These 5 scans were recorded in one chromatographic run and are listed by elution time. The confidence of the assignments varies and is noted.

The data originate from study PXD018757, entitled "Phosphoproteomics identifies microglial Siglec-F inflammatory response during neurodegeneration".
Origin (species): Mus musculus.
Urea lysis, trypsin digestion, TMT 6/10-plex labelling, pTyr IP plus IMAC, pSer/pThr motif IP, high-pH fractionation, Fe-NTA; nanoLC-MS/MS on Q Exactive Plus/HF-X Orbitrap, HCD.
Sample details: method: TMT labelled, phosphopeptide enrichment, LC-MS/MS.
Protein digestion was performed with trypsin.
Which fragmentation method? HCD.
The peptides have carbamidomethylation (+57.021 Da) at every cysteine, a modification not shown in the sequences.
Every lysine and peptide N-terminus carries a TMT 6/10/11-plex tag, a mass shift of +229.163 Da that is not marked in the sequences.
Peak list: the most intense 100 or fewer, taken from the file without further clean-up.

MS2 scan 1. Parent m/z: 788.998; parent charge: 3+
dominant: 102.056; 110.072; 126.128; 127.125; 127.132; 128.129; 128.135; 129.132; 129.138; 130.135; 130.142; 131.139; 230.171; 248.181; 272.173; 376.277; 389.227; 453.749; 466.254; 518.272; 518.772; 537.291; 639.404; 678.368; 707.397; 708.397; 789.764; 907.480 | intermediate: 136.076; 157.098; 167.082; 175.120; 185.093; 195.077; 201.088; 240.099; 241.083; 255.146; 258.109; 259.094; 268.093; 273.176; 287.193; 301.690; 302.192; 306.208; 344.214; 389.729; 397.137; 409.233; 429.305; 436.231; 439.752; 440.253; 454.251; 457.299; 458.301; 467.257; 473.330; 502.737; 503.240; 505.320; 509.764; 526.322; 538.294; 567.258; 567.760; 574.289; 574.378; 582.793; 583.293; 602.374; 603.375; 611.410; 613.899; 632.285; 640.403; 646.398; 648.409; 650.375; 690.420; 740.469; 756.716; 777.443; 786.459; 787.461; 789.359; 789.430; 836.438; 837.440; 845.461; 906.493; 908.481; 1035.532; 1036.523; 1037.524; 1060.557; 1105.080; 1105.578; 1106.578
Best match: NIS[+79.9663]LS[+79.9663]S[+79.9663]EEEAEGLAGHPR
How sure: 98%
Ion assignments: 175.120 y1; 272.173 y2; 409.233 y3; 466.254 y4; 537.291 y5; 650.375 y6; 707.397 y7; 836.438 y8; 907.480 y9; 1036.523 y10; 344.214 b1; 457.299 b2; 255.146 y2-NH3; 509.764 y10-H2O++; 526.322 b3-H3PO4; 639.404 b4-H3PO4; 429.305 a2; 240.099 AEG-H2O internal; 258.109 AEG internal; 102.056 immonium E; 110.072 immonium H; 230.171 cleaved tag; 126.128 tag reporter; 127.125 tag reporter; 127.132 tag reporter; 128.129 tag reporter; 128.135 tag reporter; 129.132 tag reporter; 129.138 tag reporter; 130.135 tag reporter; 130.142 tag reporter; 131.139 tag reporter; 273.176 y2 M+1; 458.301 b2 M+1; 467.257 y4 M+1; 538.294 y5 M+1; 640.403 b4-H3PO4 M+1; 708.397 y7 M+1; 837.440 y8 M+1; 908.481 y9 M+1; 1037.524 y10 M+1

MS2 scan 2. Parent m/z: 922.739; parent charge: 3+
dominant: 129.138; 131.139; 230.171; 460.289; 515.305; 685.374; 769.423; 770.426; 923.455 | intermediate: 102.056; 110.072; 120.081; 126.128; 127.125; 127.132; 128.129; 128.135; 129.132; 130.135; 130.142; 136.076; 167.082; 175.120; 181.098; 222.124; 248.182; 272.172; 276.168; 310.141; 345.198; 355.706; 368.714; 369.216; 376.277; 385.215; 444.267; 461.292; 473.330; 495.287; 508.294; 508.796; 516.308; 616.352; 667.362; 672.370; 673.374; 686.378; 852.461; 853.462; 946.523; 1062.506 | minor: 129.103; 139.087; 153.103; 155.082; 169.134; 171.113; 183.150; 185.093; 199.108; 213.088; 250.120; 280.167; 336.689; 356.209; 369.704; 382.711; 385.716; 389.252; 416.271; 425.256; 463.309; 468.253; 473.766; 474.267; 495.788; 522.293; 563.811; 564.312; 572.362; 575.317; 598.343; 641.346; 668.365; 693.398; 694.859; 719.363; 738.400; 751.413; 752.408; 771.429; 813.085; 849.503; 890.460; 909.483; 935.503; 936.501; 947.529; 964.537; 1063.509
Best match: DVATS[+79.9663]PIS[+79.9663]PTENNTT[+79.9663]PPDALTR
How sure: 80%
Competing matches: DVATS[+79.9663]PISPT[+79.9663]ENNTT[+79.9663]PPDALTR (prob. 10%); DVATS[+79.9663]PISPTENNT[+79.9663]T[+79.9663]PPDALTR (prob. 10%)
Ion assignments (top candidate): 175.120 y1; 276.168 y2; 389.252 y3; 460.289 y4; 575.317 y5; 672.370 y6; 336.689 y6++; 769.423 y7; 385.215 y7++; 345.198 b1; 444.267 b2; 515.305 b3; 616.352 b4; 751.413 y7-H2O; 852.461 y8-H3PO4; 598.343 b4-H2O; 685.374 b5-H3PO4; 1062.506 b8-H3PO4; 416.271 a2; 171.113 VA internal; 181.098 PT-H2O internal; 185.093 PD-CO internal; 199.108 PT internal; 213.088 PD internal; 310.141 PPD internal; 102.056 immonium E; 230.171 cleaved tag; 126.128 tag reporter; 127.125 tag reporter; 127.132 tag reporter; 128.129 tag reporter; 128.135 tag reporter; 129.132 tag reporter; 129.138 tag reporter; 130.135 tag reporter; 130.142 tag reporter; 131.139 tag reporter; 385.716 y7++ M+1; 461.292 y4 M+1; 516.308 b3 M+1; 673.374 y6 M+1; 686.378 b5-H3PO4 M+1; 770.426 y7 M+1; 771.429 y7 M+2; 853.462 y8-H3PO4 M+1; 1063.509 b8-H3PO4 M+1

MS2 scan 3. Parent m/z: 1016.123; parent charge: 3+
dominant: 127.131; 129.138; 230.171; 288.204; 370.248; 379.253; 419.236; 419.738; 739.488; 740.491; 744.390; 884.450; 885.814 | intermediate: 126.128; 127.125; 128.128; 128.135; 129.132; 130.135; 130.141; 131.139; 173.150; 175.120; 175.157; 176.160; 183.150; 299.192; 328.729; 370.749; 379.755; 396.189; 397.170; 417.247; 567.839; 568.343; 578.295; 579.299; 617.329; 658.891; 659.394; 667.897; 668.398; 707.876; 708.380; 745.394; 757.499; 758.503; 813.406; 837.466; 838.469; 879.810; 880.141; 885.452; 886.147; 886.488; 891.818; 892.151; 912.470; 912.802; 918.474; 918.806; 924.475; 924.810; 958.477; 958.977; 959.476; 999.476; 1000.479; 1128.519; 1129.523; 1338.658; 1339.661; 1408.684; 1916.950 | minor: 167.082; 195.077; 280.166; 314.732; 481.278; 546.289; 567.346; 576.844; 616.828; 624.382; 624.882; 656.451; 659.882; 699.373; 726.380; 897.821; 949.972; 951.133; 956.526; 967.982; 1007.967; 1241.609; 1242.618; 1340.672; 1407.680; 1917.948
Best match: S[+79.9663]KTPPS[+79.9663]NLS[+79.9663]PIEDAS[+79.9663]PTEELR
How sure: 80%
Competing matches: S[+79.9663]KT[+79.9663]PPSNLS[+79.9663]PIEDAS[+79.9663]PTEELR (prob. 20%)
Ion assignments (top candidate): 175.120 y1; 288.204 y2; 417.247 y3; 546.289 y4; 744.390 y6; 397.170 b1; 726.380 y6-H2O; 813.406 y7-H3PO4; 884.450 y8-H3PO4; 999.476 y9-H3PO4; 1128.519 y10-H3PO4; 1241.609 y11-H3PO4; 1338.658 y12-H3PO4; 656.451 b2-H3PO4; 328.729 b2-H3PO4++; 757.499 b3-H3PO4; 837.466 b3-H2O; 379.253 b3-H3PO4++; 419.236 b3-H2O++; 616.828 b7-H3PO4++; 230.171 cleaved tag; 126.128 tag reporter; 127.125 tag reporter; 127.131 tag reporter; 128.128 tag reporter; 128.135 tag reporter; 129.132 tag reporter; 129.138 tag reporter; 130.135 tag reporter; 130.141 tag reporter; 131.139 tag reporter; 379.755 b3-H3PO4++ M+1; 419.738 b3-H2O++ M+1; 617.329 b7-H3PO4++ M+1; 745.394 y6 M+1; 758.503 b3-H3PO4 M+1; 838.469 b3-H2O M+1; 885.452 y8-H3PO4 M+1; 1000.479 y9-H3PO4 M+1; 1129.523 y10-H3PO4 M+1; 1242.618 y11-H3PO4 M+1; 1339.661 y12-H3PO4 M+1; 1340.672 y12-H3PO4 M+2

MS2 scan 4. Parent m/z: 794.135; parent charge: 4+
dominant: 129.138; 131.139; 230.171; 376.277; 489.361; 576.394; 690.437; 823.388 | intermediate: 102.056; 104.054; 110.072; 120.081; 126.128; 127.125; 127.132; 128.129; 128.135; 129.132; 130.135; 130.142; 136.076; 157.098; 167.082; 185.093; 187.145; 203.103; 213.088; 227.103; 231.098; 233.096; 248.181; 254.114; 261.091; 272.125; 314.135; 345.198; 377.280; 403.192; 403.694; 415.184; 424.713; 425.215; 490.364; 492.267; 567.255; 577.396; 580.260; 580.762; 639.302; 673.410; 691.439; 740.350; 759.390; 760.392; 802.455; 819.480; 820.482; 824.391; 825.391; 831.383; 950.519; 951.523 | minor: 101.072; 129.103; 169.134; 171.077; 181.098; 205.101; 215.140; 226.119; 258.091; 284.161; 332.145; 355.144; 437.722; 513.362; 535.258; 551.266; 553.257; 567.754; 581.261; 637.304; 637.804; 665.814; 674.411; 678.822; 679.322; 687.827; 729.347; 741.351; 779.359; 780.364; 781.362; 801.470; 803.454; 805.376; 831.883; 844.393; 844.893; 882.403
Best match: DFM[+15.9949]TT[+79.9663]PPCITTETISTTMENSLK as its M+1 isotope
How sure: 85%
Competing matches: other (prob. 15%)
Ion assignments: 376.277 y1; 489.361 y2; 576.394 y3; 690.437 y4; 819.480 y5; 950.519 y6; 345.198 b1; 492.267 b2; 639.302 b3; 740.350 b4; 673.410 y4-NH3; 801.470 y5-H2O; 802.455 y5-NH3; 823.388 b5-H3PO4; 314.135 TTE-H2O internal; 332.145 TTE internal; 355.144 PPC internal; 102.056 immonium E; 104.054 immonium M; 120.081 immonium F; 230.171 cleaved tag; 126.128 tag reporter; 127.125 tag reporter; 127.132 tag reporter; 128.129 tag reporter; 128.135 tag reporter; 129.132 tag reporter; 129.138 tag reporter; 130.135 tag reporter; 130.142 tag reporter; 131.139 tag reporter; 377.280 y1 M+1; 490.364 y2 M+1; 577.396 y3 M+1; 674.411 y4-NH3 M+1; 691.439 y4 M+1; 741.351 b4 M+1; 803.454 y5-NH3 M+1; 820.482 y5 M+1; 824.391 b5-H3PO4 M+1; 825.391 b5-H3PO4 M+2; 951.523 y6 M+1

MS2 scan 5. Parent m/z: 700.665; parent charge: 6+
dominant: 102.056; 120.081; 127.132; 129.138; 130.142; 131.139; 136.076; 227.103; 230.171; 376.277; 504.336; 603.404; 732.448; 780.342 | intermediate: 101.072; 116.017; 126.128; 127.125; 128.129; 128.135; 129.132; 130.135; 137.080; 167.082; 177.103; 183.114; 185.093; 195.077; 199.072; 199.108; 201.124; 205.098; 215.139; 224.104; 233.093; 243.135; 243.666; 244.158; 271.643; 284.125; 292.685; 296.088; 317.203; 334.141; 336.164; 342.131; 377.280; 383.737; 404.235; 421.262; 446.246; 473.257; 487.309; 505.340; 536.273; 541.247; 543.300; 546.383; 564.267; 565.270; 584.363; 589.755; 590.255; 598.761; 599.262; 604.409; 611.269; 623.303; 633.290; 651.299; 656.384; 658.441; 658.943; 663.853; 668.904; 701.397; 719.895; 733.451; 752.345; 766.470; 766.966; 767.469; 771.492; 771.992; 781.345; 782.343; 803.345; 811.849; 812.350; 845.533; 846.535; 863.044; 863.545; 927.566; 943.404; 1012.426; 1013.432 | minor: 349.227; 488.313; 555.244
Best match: SSCSEYS[+79.9663]PSIES[+79.9663]DPEGFEIS[+79.9663]PEKIIEVQK
How sure: 85%
Competing matches: SSCSEYS[+79.9663]PS[+79.9663]IESDPEGFEIS[+79.9663]PEKIIEVQK (prob. 15%)
Ion assignments (top candidate): 376.277 y1; 504.336 y2; 603.404 y3; 732.448 y4; 845.533 y5; 658.441 y7++; 771.492 y9++; 317.203 b1; 404.235 b2; 564.267 b3; 651.299 b4; 780.342 b5; 943.404 b6; 487.309 y2-NH3; 244.158 y2-NH3++; 633.290 b4-H2O; 1012.426 b7-H3PO4; 536.273 a3; 623.303 a4; 752.345 a5; 167.082 PS-H2O internal; 177.103 GF-CO internal; 183.114 SI-H2O internal; 185.093 PS internal; 199.108 PE-CO internal; 201.124 SI internal; 205.098 GF internal; 215.139 IE-CO internal; 227.103 PE internal; 243.135 IE internal; 284.125 PEG internal; 334.141 EGF internal; 342.131 DPE internal; 584.363 PEK internal; 101.072 immonium Q; 102.056 immonium E; 120.081 immonium F; 136.076 immonium Y; 230.171 cleaved tag; 126.128 tag reporter; 127.125 tag reporter; 127.132 tag reporter; 128.129 tag reporter; 128.135 tag reporter; 129.132 tag reporter; 129.138 tag reporter; 130.135 tag reporter; 130.142 tag reporter; 131.139 tag reporter; 137.080 immonium Y M+1; 377.280 y1 M+1; 488.313 y2-NH3 M+1; 505.340 y2 M+1; 565.270 b3 M+1; 604.409 y3 M+1; 658.943 y7++ M+1; 733.451 y4 M+1; 771.992 y9++ M+1; 781.345 b5 M+1; 782.343 b5 M+2; 846.535 y5 M+1; 1013.432 b7-H3PO4 M+1